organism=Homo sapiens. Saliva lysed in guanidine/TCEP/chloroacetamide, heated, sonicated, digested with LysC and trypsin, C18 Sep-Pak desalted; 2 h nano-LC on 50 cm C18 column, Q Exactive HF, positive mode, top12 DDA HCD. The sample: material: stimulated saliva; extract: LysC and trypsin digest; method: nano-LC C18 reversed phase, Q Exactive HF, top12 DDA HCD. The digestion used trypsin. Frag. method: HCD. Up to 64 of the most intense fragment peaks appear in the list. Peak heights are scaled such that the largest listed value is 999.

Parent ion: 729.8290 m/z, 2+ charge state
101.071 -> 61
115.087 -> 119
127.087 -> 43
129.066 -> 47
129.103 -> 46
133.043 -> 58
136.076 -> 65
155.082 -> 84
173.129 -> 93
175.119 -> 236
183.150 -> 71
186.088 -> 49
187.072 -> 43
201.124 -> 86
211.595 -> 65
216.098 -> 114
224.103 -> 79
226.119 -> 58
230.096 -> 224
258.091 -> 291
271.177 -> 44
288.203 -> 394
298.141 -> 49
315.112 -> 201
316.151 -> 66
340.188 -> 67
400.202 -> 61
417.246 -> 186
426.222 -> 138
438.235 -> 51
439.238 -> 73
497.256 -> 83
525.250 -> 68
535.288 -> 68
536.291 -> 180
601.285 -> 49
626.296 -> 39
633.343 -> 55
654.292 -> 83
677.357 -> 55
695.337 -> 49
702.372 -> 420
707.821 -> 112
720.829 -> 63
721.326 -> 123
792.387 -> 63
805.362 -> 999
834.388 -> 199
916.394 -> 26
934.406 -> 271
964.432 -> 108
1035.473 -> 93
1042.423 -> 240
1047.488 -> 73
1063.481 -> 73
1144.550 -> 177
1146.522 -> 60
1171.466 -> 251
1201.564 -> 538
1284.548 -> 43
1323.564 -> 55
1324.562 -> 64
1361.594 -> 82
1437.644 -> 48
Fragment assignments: {"y1 +R": 175.119, "y7": 805.362, "y8 +Q[Deamidated]": 934.406, "y9 +I": 1047.488, "y10 +P": 1144.550, "y11 +G": 1201.564, "y11++": 601.285, "y12 +C[Carbamidomethyl]": 1361.594, "b2 +PC[Carbamidomethyl]": 258.091, "b3 +G": 315.112, "b5 +PI": 525.250, "b6 +Q[Deamidated]": 654.292, "b12": 1284.548, "y8-H2O": 916.394, "a2": 230.096, "a5": 497.256, "a6": 626.296, "precursor-H2O++": 720.829, "GP-CO internal": 127.087, "GP internal": 155.082, "Q[Deamidated]PA internal": 298.141, "PIQ[Deamidated] internal": 340.188, "Imm-C(cam)": 133.043}
Candidate: PC[Carbamidomethyl]GPIQ[Deamidated]PATC[Carbamidomethyl]NSR
Reliability: 0.99
Modified residues: carbamidomethylation on C2, deamidation on Q6 and carbamidomethylation on C10
Molecular formula: C58H95N19O21S2
Matched intensity: 47%
Cleavages seen: 7 of 12
Source protein: Mucin-5B (MUC5B, Q9HC84)
Residues: 5367-5379
Species: Homo sapiens
Neutral mass: 1457.643 Da
Order not shown by the fragments: P7-S12